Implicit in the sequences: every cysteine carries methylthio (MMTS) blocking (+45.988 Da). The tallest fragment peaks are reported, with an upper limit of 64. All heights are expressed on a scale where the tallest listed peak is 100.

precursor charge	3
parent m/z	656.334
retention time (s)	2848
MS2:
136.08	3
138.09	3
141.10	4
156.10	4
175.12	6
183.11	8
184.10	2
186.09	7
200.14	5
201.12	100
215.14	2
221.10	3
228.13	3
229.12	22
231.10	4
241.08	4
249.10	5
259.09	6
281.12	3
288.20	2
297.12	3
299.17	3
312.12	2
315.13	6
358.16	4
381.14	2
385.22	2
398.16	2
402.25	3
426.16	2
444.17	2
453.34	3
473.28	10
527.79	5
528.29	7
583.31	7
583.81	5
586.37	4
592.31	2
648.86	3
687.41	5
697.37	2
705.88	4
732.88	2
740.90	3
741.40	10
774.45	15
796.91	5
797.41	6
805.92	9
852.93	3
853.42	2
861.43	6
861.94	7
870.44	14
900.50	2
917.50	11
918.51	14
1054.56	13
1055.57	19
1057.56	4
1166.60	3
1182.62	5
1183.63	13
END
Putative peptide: DLEEANIQHE[+14.0157]STLANLR
Reliability: 90%
Chemical formula: C82H135N25O31; Monoisotopic mass: 1965.9756 Da; Backbone bonds with an ion: 13 of 16; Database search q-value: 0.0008; Observed mass: 1965.980 Da; Order not fixed by the main ion series: D1-L2, A5-I7
Fragment annotation: a2 = 201.12, b2 = 229.12, y7 = 774.45, y9 = 1054.56, y8 = 917.50, y4 = 473.28, internal-AN = 186.09, y15-NH3++ isotope = 861.94, internal-EE = 259.09, y1 = 175.12, y15-NH3++ = 861.43, internal-EAN = 315.13, y9++ = 527.79, internal-NI-CO = 200.14, y10 = 1182.62, y6 = 687.41, b3 = 358.16, y5 = 586.37, internal-EE-H2O = 241.08, internal-E[+14.0157]S = 231.10, y3 = 402.25, internal-NI = 228.13, internal-ANI = 299.17, y13++ = 740.90, internal-EAN-H2O = 297.12, internal-HE[+14.0157] = 281.12, internal-TL = 215.14, internal-EEAN = 444.17, y3-NH3 = 385.22, y2 = 288.20

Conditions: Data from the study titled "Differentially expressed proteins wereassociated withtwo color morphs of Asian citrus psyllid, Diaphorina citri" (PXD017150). The origin of the sample is Diaphorina citri. Protease for the digest: trypsin. The instrument used was Q Exactive.